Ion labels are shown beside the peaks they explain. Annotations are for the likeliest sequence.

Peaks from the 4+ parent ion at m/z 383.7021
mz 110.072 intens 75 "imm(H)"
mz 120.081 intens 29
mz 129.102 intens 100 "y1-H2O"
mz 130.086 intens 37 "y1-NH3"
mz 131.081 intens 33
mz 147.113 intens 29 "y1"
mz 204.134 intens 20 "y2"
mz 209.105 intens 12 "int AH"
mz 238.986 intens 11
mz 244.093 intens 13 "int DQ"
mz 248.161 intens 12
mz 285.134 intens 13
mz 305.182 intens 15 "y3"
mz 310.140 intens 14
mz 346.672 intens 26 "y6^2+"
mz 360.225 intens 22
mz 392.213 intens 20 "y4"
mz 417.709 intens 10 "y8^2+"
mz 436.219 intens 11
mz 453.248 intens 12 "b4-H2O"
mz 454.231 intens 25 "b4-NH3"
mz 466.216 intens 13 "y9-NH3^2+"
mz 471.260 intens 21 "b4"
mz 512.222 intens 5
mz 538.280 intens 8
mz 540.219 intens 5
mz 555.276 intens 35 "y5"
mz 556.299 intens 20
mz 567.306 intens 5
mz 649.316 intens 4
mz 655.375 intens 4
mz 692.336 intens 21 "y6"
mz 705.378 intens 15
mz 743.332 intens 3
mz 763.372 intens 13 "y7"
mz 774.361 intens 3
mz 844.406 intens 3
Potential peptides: {"KVDQLNAAHYSTGK": "99%"}
Modifications: none
Elemental formula: C66H106N20O22
Precursor mass error: +0.2 ppm
Intensity explained: 70%
Bonds covered: 9 of 13
Protein: RING-type E3 ubiquitin-protein ligase PPIL2 (Ppil2, Q9D787)
Position in protein: 232-245
Taxon: Mus musculus
Observed mass: 1530.779 Da
Order not shown by the fragments: K1-Q4, L5-N6

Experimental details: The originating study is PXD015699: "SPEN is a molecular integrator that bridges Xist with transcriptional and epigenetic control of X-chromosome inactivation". Origin (species): Mus musculus. Sample conditions: material: nuclear extract; extract: GFP-trap immunoprecipitate. The protein sample was treated with trypsin for digestion. The fragmentation method was HCD, and the measurements were made on Q Exactive HF-X.